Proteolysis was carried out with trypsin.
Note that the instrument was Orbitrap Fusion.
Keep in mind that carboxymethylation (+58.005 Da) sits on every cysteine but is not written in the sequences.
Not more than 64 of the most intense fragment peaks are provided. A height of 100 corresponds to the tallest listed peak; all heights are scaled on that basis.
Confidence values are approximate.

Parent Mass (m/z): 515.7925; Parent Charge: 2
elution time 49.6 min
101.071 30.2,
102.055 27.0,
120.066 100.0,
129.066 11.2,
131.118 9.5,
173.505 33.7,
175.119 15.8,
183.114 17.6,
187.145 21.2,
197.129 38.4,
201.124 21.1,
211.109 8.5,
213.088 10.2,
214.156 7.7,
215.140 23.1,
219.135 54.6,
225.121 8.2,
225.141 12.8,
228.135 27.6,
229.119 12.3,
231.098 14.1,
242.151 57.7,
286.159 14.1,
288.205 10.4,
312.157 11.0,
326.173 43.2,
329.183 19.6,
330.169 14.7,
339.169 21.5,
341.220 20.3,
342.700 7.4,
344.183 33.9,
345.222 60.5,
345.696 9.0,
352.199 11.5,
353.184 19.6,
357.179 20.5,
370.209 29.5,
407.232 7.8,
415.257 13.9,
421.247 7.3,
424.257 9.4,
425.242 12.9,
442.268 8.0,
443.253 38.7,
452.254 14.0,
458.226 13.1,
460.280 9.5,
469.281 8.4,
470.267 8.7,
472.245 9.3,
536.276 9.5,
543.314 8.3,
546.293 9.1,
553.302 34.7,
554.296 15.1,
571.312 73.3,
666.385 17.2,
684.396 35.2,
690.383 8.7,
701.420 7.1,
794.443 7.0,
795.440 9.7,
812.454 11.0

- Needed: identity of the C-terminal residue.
  Threonine [T].

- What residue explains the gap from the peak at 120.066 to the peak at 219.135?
  The distance between the peaks is 99.069, which fits the residue mass of valine (V), 99.068.

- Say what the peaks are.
  imm Q	101.071
y1-18	102.055
y1	120.066
a2	187.145
b2-18	197.129
y2-18	201.124
internal EV-18	211.109
internal TE-18	213.088
internal QL-28	214.156
b2	215.140
y2	219.135
internal VQ	228.135
internal EV	229.119
internal TE	231.098
internal QL	242.151
b3-18	326.173
y3-18	329.183
y3-17	330.169
internal EVQ-18	339.169
internal VQL	341.220
b3	344.183
internal EVQ	357.179
internal QLQ	370.209
a4	415.257
b4-18	425.242
y4-18	442.268
b4	443.253
internal TEVQ	458.226
y4	460.280
internal VQLQ	469.281
internal EVQL	470.267
a5	543.314
b5-18	553.302
b5	571.312
b6-18	666.385
b6	684.396
b7-18	794.443
b7	812.454

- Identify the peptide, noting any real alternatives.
  LTEVQLQVT (99%)